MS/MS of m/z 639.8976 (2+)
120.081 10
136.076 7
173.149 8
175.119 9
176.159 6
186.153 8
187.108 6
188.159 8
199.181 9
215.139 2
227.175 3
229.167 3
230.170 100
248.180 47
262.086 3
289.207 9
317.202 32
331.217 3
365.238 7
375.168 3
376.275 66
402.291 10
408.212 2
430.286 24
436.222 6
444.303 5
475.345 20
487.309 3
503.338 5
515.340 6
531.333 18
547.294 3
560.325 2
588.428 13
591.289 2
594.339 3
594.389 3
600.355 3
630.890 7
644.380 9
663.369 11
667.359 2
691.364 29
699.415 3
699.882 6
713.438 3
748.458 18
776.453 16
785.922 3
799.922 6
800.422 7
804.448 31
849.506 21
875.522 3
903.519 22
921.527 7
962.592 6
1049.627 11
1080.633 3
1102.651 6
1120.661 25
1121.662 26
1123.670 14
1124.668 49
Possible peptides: {"[+229.1629]-SLTC[+57.0215]LVK[+229.1629]": "99%"}
Elemental formula: C51[13C]8H105N11[15N]2O15S
Monoisotopic mass: 1277.7783 Da
Precursor mass error: +1.8 ppm
Explained intensity: 57%
Backbone bonds with an ion: 6 of 6
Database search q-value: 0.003
Measured neutral mass: 1277.781 Da
Assignments: 376.275 (y(1) +K[+229.1629]) | 475.345 (y(2) +V) | 588.428 (y(3) +L) | 748.458 (y(4) +C[+57.0215]) | 849.506 (y(5) +T) | 962.592 (y(6) +L) | 317.202 (b(1) +[+229.1629]-S) | 430.286 (b(2) +L) | 531.333 (b(3) +T) | 691.364 (b(4) +C[+57.0215]) | 804.448 (b(5) +L) | 903.519 (b(6) +V) | 289.207 (a(1)) | 402.291 (a(2)) | 503.338 (a(3)) | 663.369 (a(4)) | 776.453 (a(5)) | 875.522 (a(6)) | 630.890 (p-H2O²⁺) | 215.139 (internal LT) | 262.086 (internal TC[+57.0215]) | 375.168 (internal LTC[+57.0215]) | 230.170 (cleaved tag)

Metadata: The analysed material came from Homo sapiens. Sample conditions: material: lung tissue; clinical group: never-smoker lung adenocarcinoma without EGFR or ALK alteration; extract: tryptic peptides, high-pH reversed-phase fraction, global proteome; fraction: 24. Proteins were proteolysed with trypsin. Instrument: Q Exactive, HCD.